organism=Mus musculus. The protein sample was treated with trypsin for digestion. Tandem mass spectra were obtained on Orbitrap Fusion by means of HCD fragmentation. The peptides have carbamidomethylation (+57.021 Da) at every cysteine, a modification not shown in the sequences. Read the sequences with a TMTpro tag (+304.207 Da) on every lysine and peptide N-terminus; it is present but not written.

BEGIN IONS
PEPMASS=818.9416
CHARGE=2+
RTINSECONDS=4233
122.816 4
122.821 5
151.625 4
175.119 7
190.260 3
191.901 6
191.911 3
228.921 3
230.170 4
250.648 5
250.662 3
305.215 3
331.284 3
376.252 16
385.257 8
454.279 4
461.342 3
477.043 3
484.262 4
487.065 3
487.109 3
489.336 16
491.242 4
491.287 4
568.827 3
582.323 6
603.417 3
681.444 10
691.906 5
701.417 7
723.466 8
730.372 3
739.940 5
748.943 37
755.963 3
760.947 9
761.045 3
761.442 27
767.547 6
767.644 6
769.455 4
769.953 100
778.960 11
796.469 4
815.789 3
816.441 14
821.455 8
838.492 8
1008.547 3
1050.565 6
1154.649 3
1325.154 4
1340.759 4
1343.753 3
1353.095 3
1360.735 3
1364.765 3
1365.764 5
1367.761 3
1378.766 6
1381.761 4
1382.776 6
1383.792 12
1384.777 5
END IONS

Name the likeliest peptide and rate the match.
ALPDDLRS[+79.9663]PIR (prob. 0.99)

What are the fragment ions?
175.119  y1
305.215  tag ion
376.252  b1
385.257  y3
454.279  y4-98
461.342  a2
489.336  b2
701.417  b4
723.466  y6-98
769.953  prec-98^2
816.441  b5
838.492  y7-98
1050.565  y9-98
1154.649  b8-98

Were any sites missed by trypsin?
1; cleavage was missed after R7.

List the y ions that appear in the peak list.
y1 and y3.